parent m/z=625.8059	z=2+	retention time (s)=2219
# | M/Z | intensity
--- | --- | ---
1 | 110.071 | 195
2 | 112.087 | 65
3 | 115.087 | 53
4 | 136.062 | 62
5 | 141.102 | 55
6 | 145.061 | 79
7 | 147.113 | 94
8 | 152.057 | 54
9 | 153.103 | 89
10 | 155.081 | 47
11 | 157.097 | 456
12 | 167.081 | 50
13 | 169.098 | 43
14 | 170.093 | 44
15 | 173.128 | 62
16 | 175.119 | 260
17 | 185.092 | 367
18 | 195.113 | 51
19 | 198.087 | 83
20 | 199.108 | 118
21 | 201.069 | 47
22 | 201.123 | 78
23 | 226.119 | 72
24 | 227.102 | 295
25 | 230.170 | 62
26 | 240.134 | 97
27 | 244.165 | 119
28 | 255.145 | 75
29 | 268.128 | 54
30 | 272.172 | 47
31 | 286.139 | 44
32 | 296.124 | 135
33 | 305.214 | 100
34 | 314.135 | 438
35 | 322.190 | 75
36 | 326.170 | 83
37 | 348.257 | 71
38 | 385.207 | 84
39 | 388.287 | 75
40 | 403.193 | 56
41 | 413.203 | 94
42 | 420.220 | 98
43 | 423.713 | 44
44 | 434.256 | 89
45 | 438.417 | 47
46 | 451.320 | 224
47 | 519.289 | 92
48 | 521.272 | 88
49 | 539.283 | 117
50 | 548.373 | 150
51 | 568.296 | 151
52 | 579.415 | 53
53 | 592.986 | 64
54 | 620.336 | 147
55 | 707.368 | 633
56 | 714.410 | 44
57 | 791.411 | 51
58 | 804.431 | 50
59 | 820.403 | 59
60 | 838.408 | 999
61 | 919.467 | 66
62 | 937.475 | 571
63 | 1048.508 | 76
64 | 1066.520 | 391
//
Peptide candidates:
1. SPEVMSTVSGTR, almost certain, 99%
Modified residues: none; Calculated monoisotopic mass: 1249.5973 Da; Mass error: -0.0 ppm; Share of listed intensity explained: 67%; Bond coverage: 8 of 11; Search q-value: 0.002
Ions assigned: 175.119 y1 +R; 420.220 y4 +SGT; 519.289 y5 +V; 620.336 y6 +T; 707.368 y7 +S; 838.408 y8 +M; 937.475 y9 +V; 1066.520 y10 +E; 185.092 b2 +SP; 314.135 b3 +E; 413.203 b4 +V; 403.193 y4-NH3; 820.403 y8-H2O; 919.467 y9-H2O; 1048.508 y10-H2O; 167.081 b2-H2O; 296.124 b3-H2O; 157.097 a2; 286.139 a3; 385.207 a4; 145.061 internal-SG; 173.128 internal-TV-CO; 199.108 internal-PE-CO; 201.123 internal-TV; 227.102 internal-PE; 326.170 internal-PEV; 112.087 imm. R-NH3

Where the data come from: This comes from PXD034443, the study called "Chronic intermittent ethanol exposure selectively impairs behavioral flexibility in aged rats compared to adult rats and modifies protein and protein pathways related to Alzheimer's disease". Sample origin: Rattus norvegicus. Proteins were digested with trypsin. Spectra from Q Exactive HF.